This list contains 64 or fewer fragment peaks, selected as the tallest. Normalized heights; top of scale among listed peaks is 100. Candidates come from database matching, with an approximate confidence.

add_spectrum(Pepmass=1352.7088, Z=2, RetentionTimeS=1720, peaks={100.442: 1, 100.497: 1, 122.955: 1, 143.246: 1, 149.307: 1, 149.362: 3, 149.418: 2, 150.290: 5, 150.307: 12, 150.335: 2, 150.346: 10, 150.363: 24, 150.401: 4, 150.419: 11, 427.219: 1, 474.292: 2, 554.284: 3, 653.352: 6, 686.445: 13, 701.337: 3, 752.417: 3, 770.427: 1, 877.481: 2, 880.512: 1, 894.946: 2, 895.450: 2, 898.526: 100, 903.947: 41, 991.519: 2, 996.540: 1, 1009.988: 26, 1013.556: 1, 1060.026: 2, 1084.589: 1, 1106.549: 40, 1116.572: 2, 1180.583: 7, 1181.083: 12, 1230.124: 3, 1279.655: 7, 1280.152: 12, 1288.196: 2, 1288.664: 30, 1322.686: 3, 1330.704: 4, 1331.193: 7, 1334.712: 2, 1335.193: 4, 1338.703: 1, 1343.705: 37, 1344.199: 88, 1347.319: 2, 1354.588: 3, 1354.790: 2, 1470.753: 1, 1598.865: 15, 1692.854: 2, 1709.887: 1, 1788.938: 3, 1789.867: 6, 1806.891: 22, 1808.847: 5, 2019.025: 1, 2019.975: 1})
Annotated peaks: 427.219 -> b4-H2O+ | 474.292 -> y4+ | 554.284 -> internal PDVIE | 653.352 -> internal PDVIEV | 686.445 -> y6+ | 877.481 -> b7+ | 880.512 -> y8-H2O+ | 894.946 -> b16-H2O++ | 895.450 -> b16-H2O++ iso1 | 898.526 -> y8+ | 903.947 -> b16++ | 991.519 -> b8+ | 996.540 -> y9-NH3+ | 1009.988 -> b18++ | 1013.556 -> y9+ | 1084.589 -> y10+ | 1106.549 -> b9+ | 1180.583 -> b21++ | 1181.083 -> b21++ iso1 | 1230.124 -> b22++ | 1279.655 -> b23++ | 1280.152 -> b23++ iso1 | 1288.196 -> y23++ | 1343.705 -> p-H2O++ | 1344.199 -> p-NH3++ | 1598.865 -> y15+ | 1789.867 -> b16-NH3+ | 1806.891 -> b16+
First choice: EITTIYRNDGVAMRADPDVIEVVK (0.99)
PTMs: none
Molecular formula: C117H194N32O39S
Monoisotopic mass: 2703.3902 Da
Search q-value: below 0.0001
Source protein: Methyl-coenzyme M reductase subunit gamma (mcrG, Q6LWZ6)
Residues: 216-239

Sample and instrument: Organisms in this study: Nitratidesulfovibrio vulgaris str. Hildenborough and Methanococcus maripaludis S2. Proteins were proteolysed with trypsin. The instrument was Orbitrap Exploris 480, and the fragmentation method was HCD.